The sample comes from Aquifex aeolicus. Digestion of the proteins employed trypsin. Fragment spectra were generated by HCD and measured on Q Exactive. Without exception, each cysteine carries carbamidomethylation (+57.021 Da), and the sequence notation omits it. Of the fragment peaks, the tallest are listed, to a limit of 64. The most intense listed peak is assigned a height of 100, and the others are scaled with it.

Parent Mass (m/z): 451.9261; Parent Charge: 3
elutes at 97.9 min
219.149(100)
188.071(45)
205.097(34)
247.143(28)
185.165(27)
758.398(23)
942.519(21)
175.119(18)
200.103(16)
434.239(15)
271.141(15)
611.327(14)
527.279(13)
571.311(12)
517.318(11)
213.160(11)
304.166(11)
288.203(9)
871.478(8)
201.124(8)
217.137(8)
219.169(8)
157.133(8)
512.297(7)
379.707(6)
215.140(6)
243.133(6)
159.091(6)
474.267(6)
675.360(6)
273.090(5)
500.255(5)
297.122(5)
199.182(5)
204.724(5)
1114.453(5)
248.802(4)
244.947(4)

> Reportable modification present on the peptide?
Nope.

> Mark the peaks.
m/z 175.119: y1
m/z 185.165: a2
m/z 213.160: b2
m/z 271.141: int(AQA)
m/z 288.203: y2
m/z 379.707: y6 2+
m/z 474.267: y4
m/z 527.279: y9-NH3 2+
m/z 571.311: y10 2+
m/z 611.327: y5
m/z 758.398: y6
m/z 871.478: y7
m/z 942.519: y8

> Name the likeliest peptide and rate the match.
VLAQAIFHEGLR
Confidence: high, 99%
Also possible: none found

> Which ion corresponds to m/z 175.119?
m/z 175.119 is identified as y1, representing the last residue (R), charge 1+.